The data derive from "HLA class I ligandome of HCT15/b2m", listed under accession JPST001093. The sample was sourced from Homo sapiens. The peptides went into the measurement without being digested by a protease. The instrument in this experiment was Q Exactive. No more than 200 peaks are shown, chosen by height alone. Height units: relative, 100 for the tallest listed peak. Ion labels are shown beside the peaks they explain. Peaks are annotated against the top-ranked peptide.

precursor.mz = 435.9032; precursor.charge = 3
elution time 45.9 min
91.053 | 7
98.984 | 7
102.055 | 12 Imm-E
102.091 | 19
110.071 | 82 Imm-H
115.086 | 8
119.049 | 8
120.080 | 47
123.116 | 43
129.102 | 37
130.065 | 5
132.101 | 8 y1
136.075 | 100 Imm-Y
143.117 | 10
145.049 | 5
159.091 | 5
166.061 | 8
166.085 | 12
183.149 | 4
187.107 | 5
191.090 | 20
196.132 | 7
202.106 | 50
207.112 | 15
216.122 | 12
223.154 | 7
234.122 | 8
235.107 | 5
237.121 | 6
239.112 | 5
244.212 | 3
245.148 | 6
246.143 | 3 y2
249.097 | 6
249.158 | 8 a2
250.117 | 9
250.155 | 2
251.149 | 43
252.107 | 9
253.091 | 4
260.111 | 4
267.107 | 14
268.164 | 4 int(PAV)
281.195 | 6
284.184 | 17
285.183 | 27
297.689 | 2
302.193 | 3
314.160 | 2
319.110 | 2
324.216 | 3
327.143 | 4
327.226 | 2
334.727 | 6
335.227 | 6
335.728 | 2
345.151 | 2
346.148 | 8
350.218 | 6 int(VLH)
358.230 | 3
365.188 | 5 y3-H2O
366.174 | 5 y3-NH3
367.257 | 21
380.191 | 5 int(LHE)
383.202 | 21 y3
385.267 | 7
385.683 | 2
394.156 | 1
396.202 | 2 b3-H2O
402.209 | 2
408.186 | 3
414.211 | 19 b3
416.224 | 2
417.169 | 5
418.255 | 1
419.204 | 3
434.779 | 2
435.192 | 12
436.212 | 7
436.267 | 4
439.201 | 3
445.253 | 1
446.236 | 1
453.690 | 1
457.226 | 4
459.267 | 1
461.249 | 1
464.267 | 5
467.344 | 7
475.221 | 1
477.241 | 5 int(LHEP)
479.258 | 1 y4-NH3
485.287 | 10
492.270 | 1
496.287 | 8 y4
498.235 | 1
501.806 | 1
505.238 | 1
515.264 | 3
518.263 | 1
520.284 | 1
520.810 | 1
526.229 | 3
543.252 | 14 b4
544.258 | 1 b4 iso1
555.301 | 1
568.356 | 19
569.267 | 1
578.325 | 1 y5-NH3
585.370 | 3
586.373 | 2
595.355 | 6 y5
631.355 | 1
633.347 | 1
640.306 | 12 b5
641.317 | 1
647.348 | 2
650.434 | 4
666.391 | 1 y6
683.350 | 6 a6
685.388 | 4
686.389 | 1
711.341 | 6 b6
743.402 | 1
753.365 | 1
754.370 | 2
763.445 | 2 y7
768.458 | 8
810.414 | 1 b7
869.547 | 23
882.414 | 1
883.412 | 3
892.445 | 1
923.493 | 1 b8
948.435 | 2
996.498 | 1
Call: YLHEPAVLHNL
Estimated probability: 99%
PTMs: none | Explained intensity: 31% | Cleavages seen: 8 of 10 | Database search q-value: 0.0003 | Precursor neutral mass: 1304.688 Da | Order not fixed by the main ion series: Y1-H3